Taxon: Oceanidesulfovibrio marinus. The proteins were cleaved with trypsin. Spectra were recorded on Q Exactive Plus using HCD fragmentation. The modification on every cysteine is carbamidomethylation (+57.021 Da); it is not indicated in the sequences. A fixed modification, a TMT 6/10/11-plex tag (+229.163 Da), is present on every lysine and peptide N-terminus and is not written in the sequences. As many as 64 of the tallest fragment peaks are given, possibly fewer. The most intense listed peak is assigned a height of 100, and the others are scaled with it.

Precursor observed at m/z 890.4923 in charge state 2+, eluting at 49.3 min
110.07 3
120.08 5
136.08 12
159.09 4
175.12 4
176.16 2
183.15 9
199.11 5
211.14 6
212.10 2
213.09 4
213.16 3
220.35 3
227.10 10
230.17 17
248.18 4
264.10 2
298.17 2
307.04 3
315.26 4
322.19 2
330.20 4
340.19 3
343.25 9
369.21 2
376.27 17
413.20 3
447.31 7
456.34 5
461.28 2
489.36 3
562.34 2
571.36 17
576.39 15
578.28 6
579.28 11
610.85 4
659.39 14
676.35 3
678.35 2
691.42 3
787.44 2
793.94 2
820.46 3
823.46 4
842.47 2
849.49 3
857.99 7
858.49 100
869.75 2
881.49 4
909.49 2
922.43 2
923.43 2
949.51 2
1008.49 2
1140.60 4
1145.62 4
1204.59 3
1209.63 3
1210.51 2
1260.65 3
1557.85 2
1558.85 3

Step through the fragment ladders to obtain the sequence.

Precursor m/z 890.4923, charge 2+, neutral mass 1778.970 Da.

y series read C-terminus first; origin at water plus a proton (19.018):
y1 376.27: +357.25 = K(+229.16)
y2 489.36: +113.09 = L/I
y3 576.39: +87.03 = S
y4 691.42: +115.03 = D
y5 820.46: +129.04 = E
y6 949.51: +129.05 = E
y8 1209.63: +260.12 = maybe L/I + M(+15.99), or P + Y; order not shown
From the last y ion up to MH+: 570.35 = a gap that this step does not resolve

From a start of one proton (1.007), the b ions read from the N-terminal end:
b1 343.25: +342.24 = L/I with the terminal +229.16
b2 456.34: +113.09 = L/I
b3 571.36: +115.02 = D
b ion 1204.59: +633.23 = a gap that this step does not resolve
From the last b ion to the whole peptide (MH+ - H2O): 557.38 = a gap that this step does not resolve

These singly charged ions give only part of the sequence: LLD<260.12>EEDSLK. Each L may be isoleucine.

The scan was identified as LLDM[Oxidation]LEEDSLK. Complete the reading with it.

Gap 260.12 -> M[Oxidation]L (260.119)
Whole peptide: calculated 1778.974 Da, measured 1778.970.

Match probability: 99%
Fragment ions:
tag ion 230.17
a1 315.26
b1 343.25
y1 376.27
b2 456.34
y2 489.36
b3 571.36
y3 576.39
y4 691.42
y5 820.46
prec-CH4SO^2+ 858.49
prec-H2O^2+ 881.49
y6 949.51
b8-CH4SO 1140.60
y8-CH4SO 1145.62
b8 1204.59
y8 1209.63
y9-CH4SO 1260.65